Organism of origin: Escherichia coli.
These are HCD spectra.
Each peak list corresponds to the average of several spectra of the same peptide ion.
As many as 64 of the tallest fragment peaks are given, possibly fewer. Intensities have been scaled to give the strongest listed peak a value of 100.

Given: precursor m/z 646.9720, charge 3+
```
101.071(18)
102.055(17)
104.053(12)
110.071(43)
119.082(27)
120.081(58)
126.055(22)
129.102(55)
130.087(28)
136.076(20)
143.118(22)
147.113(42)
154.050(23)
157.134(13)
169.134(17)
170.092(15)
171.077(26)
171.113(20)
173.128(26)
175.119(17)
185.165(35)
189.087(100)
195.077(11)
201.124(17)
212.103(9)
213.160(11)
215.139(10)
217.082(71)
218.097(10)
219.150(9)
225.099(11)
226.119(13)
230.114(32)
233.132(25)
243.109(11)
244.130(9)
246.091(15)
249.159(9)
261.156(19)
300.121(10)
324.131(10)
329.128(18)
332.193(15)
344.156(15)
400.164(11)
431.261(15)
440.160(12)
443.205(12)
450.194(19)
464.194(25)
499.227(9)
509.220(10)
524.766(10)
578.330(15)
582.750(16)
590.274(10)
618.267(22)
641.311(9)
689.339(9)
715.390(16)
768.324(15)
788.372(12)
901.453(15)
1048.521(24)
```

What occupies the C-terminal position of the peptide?
That is lysine (K).

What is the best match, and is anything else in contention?
SETQNMTVFADHFVANK (confident, 99%)

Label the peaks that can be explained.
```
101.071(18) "imm(Q)"
102.055(17) "imm(E)"
104.053(12) "imm(M)"
110.071(43) "imm(H)"
119.082(27) "?"
120.081(58) "imm(F)"
126.055(22) "?"
129.102(55) "y1-H2O"
130.087(28) "y1-NH3"
136.076(20) "?"
143.118(22) "?"
147.113(42) "y1"
154.050(23) "?"
157.134(13) "?"
169.134(17) "?"
170.092(15) "?"
171.077(26) "?"
171.113(20) "?"
173.128(26) "?"
175.119(17) "?"
185.165(35) "?"
189.087(100) "a2"
195.077(11) "?"
201.124(17) "?"
212.103(9) "?"
213.160(11) "?"
215.139(10) "?"
217.082(71) "b2"
218.097(10) "?"
219.150(9) "?"
225.099(11) "?"
226.119(13) "?"
230.114(32) "?"
233.132(25) "?"
243.109(11) "?"
244.130(9) "y2-NH3"
246.091(15) "?"
249.159(9) "?"
261.156(19) "y2"
300.121(10) "b3-H2O"
324.131(10) "int. ADH"
329.128(18) "?"
332.193(15) "y3"
344.156(15) "int. TQN"
400.164(11) "int. DHF"
431.261(15) "y4"
440.160(12) "?"
443.205(12) "?"
450.194(19) "?"
464.194(25) "?"
499.227(9) "int. DHFV"
509.220(10) "?"
524.766(10) "y9++"
578.330(15) "y5"
582.750(16) "?"
590.274(10) "?"
618.267(22) "?"
641.311(9) "?"
689.339(9) "?"
715.390(16) "y6"
768.324(15) "?"
788.372(12) "?"
901.453(15) "y8"
1048.521(24) "y9"
```

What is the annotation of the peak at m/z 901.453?
That's y8 at m/z 901.453, in other words the last 8 residues (ADHFVANK), charge 1+.

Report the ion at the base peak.
The peak at m/z 189.087 comes from a2, that is, the first 2 residues (SE), charge 1+, minus CO.

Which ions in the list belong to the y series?
y1, y2, y3, y4, y5, y6, y8 and y9.